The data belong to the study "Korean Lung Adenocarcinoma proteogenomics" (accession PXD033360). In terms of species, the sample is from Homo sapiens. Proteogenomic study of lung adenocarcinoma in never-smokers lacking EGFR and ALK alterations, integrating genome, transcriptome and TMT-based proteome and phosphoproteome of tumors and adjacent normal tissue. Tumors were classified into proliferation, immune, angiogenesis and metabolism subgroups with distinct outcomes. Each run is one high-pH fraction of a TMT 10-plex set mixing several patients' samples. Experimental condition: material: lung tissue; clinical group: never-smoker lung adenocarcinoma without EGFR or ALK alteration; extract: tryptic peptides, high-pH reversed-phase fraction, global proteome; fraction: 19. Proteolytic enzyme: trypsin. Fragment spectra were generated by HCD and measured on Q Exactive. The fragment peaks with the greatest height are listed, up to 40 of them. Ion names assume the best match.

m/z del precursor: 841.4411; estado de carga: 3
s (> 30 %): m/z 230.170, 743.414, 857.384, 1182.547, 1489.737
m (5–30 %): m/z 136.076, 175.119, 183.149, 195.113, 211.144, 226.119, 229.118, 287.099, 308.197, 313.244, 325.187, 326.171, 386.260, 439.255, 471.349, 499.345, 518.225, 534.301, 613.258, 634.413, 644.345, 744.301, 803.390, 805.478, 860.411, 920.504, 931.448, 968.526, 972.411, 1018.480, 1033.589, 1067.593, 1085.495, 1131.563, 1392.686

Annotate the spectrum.
y1 at 175.119, y4 at 613.258, y5 at 744.301, y6 at 857.384, y7 at 972.411, y8 at 1085.495, y9 at 1182.547, y11 at 1392.686, y12 at 1489.737, b2 at 229.118, b7 at 1033.589, DGN internal at 287.099, PPI internal at 308.197, PLD internal at 326.171, IPLD internal at 439.255, YLK(+229.16) internal at 634.413, immonium Y at 136.076, intact tag at 230.170

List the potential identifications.
LDGNYLK(+229.16)PPIPLDLMMC(+57.02)FR (confidence 99%)

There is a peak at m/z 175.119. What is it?
The peak at m/z 175.119 belongs to y1, i.e. the last residue (R), charge 1+.

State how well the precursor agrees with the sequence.
The theoretical value, m/z 841.4439, yields a relative error of -3.3 ppm.

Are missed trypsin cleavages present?
Count: 0.

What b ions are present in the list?
b2 and b7.